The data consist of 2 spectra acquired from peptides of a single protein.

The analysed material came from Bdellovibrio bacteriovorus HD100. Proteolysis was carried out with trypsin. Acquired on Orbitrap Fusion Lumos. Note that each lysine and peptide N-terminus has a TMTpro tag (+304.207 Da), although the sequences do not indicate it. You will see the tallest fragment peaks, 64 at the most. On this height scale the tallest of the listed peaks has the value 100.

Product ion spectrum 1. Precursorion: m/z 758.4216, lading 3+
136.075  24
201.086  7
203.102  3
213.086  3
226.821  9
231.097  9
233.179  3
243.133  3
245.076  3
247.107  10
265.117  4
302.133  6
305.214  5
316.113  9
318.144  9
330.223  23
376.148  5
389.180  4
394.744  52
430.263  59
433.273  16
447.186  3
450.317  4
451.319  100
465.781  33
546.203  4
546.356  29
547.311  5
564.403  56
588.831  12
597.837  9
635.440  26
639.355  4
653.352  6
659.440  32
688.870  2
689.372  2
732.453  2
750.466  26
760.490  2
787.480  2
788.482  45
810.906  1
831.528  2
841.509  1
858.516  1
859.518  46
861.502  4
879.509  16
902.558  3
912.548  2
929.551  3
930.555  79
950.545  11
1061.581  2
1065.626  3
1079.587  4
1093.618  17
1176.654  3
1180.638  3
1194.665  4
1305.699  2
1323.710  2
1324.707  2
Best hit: QLLEAAYTEAEDALK
Conf.: 99%
Other contenders: -
Ions assigned: y1 at 451.32 | b6 at 930.56 | y2 at 564.40 | b5 at 859.52 | b4 at 788.48 | b3 at 659.44 | b2 at 546.36 | y3 at 635.44 | y4 at 750.47 | imm(Y) at 136.08 | b7 at 1093.62 | y5 at 879.51 | b1 at 433.27 | y6 at 950.55 | internal-YT-H2O at 247.11 | internal-AED at 316.11 | internal-TE at 231.10 | internal-EA at 201.09 | internal-TEA at 302.13 | intact tag at 305.21 | y5-H2O at 861.50 | internal-YT at 265.12 | b8 at 1194.67 | y7 at 1079.59 | y8 at 1180.64 | b8-H2O at 1176.65 | a7 at 1065.63 | internal-LE at 243.13 | internal-TE-H2O at 213.09 | a6 at 902.56 | internal-TE-CO at 203.10 | internal-ED at 245.08 | b9+i at 1324.71 | b6-H2O at 912.55 | b9 at 1323.71 | a4 at 760.49 | y7-H2O at 1061.58 | a5 at 831.53 | y4-H2O at 732.45 | b9-H2O at 1305.70 | b5-H2O at 841.51

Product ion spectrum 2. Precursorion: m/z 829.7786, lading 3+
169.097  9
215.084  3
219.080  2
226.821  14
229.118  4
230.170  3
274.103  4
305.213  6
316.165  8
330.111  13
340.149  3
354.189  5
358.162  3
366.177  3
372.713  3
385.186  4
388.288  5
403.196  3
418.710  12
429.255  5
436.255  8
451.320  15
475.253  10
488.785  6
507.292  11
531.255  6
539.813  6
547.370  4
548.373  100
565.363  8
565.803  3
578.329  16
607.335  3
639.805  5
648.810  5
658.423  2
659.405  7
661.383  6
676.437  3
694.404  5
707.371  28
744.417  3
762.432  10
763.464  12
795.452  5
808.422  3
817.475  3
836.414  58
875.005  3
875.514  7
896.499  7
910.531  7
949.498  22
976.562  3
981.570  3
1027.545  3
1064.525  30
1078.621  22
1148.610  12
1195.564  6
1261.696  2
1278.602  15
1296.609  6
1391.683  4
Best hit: MAAEEIDMTLPAFSQPK
Conf.: 99%
Other contenders: -
Ions assigned: y2 at 548.37 | b5 at 836.41 | b7 at 1064.53 | b4 at 707.37 | b6 at 949.50 | y7 at 1078.62 | b3 at 578.33 | y1 at 451.32 | b9-H2O at 1278.60 | y4 at 763.46 | b2 at 507.29 | internal-PA at 169.10 | internal-PAF at 316.17 | b1 at 436.26 | y3-NH3 at 659.41 | y5 at 910.53 | internal-PAFSQ at 531.26 | b9 at 1296.61 | intact tag at 305.21 | y7^2 at 539.81 | b8 at 1195.56 | b10-H2O at 1391.68 | internal-ID at 229.12 | internal-PAFS at 403.20 | y3 at 676.44 | internal-EID-H2O at 340.15 | y6 at 981.57 | internal-EID at 358.16 | a5 at 808.42 | y3-H2O at 658.42

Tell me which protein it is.
Phenylalanine--tRNA ligase alpha subunit (pheS, Q6MMJ2).

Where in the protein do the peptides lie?
QLLEAAYTEAEDALK (67-81), MAAEEIDMTLPAFSQPK (89-105).

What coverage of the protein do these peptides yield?
In residues: 32 of 341, or 9%.